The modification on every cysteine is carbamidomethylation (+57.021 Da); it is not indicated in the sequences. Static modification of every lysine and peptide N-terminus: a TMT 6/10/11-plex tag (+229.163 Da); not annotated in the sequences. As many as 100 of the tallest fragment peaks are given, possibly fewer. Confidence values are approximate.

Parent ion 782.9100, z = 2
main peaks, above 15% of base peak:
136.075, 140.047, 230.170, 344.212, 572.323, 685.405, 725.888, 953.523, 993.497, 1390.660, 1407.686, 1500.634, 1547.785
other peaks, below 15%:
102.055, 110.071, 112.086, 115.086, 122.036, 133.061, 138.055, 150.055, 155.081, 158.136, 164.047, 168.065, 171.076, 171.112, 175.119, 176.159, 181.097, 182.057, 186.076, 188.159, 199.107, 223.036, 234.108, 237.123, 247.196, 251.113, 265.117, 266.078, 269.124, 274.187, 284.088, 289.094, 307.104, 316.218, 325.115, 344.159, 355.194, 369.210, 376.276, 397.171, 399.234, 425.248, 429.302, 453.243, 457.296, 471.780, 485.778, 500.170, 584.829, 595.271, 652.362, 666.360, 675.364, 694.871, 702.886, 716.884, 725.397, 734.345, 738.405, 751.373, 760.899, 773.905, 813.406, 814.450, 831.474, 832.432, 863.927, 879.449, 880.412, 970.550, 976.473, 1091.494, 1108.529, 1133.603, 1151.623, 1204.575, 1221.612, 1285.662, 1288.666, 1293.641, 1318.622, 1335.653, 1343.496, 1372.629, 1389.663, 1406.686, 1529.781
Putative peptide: NLDIERPTYTN [99%]
Modified residues: only the fixed ones
Formula: C65[13C]4H110N17[15N]O23
Intensity explained: 38%
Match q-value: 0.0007
Residues whose order the peaks leave open: P7-T8
Peaks accounted for:
b3: 572.323
tag ion: 230.170
b1: 344.212
Imm-Y: 136.075
y8: 993.497
b6-NH3: 953.523
b4: 685.405
b6 2+: 485.778
y8-NH3: 976.473
b5: 814.450
y1: 133.061
precursor-H2O 2+: 773.905
b10 2+: 716.884
y9: 1108.529
b2: 457.296
y10: 1221.612
b8-NH3: 1151.623
y2: 234.108
Imm-R-NH3: 112.086
a2: 429.302
y5: 595.271
y6-NH3: 734.345
a1: 316.218
b9 2+: 666.360
y6: 751.373
internal-IER: 399.234
y9-NH3: 1091.494
Imm-E: 102.055
b8 2+: 584.829
y7: 880.412
y10-NH3: 1204.575
y3: 397.171
b6: 970.550

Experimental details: The specimen is from Nematostella vectensis. Sample conditions: material: decellularized mesoglea (extracellular matrix). Protease: trypsin. These spectra were measured on Q Exactive.